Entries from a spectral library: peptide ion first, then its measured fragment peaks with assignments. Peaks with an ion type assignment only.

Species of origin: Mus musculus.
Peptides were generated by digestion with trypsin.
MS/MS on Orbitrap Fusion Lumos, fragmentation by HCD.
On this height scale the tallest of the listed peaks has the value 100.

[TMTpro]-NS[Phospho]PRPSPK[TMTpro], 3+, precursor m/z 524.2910
254.161 16 int PR
274.690 5 y2²⁺
305.214 24 tag ion
371.220 19 b4-H3PO4²⁺
419.257 6 b1
420.208 13 b4²⁺
451.320 25 y1
488.278 90 b2-H3PO4
491.632 50 parent-H3PO4³⁺
493.309 100 y6²⁺
548.372 26 y2
635.404 11 y3
732.457 29 y4
Confidence in the match: secure

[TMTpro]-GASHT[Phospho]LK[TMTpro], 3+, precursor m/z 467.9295
110.071 75 immonium H
197.103 4 int SH-CO
225.098 5 int SH
305.214 21 tag ion
320.180 9 b4-H2O²⁺
329.185 17 b4²⁺
362.235 8 b1
370.704 78 b5-H3PO4²⁺
392.753 13 y4-H3PO4²⁺
405.278 7 a2
419.692 8 b5²⁺
427.246 6 b6-H3PO4²⁺
433.273 38 b2
435.270 36 parent-H3PO4³⁺
451.320 67 y1
492.310 16 a3
502.294 25 b3-H2O
520.305 100 b3
564.404 44 y2
629.369 5 a4
647.441 42 y3-H3PO4
657.364 8 b4
740.401 5 b5-H3PO4
784.499 6 y4-H3PO4
Confidence in the match: probable

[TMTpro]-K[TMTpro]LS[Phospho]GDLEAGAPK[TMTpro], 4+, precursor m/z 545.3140
243.134 3 int LE
274.690 79 y2²⁺
305.214 7 tag ion
310.208 1 y3²⁺
369.262 7 b1²⁺
425.804 5 b2²⁺
451.320 51 y1
460.314 9 b3-H3PO4²⁺
488.825 2 b4-H3PO4²⁺
548.372 100 y2
595.327 42 b5²⁺
602.380 3 y3-NH3
602.881 26 b6-H3PO4²⁺
619.410 2 y3
651.869 22 b6²⁺
667.401 36 b7-H3PO4²⁺
676.431 3 y4
702.920 10 b8-H3PO4²⁺
716.390 26 b7²⁺
731.431 37 b9-H3PO4²⁺
751.909 3 b8²⁺
766.949 6 b10-H3PO4²⁺
780.419 10 b9²⁺
Confidence in the match: secure